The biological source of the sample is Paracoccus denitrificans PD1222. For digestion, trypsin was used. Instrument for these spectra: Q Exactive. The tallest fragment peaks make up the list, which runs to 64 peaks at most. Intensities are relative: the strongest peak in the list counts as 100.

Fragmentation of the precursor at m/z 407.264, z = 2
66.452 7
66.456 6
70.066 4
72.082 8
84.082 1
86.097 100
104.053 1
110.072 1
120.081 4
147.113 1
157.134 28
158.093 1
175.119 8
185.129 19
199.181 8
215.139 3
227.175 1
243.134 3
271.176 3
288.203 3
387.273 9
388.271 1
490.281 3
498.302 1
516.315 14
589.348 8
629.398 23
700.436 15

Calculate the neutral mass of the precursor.
812.513 Da. Working: subtract the proton mass 1.00728 from the m/z, then multiply by 2.

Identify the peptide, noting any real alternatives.
LALEVLR
Probability: 0.99

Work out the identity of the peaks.
ion	m/z
immonium V	72.082
immonium L/I	86.097
a2	157.134
y1-NH3	158.093
y1	175.119
b2	185.129
int(LE-CO)	215.139
int(LE)	243.134
y2-NH3	271.176
y2	288.203
y3	387.273
y4-H2O	498.302
y4	516.315
y5	629.398
y6	700.436

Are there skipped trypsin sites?
No, none.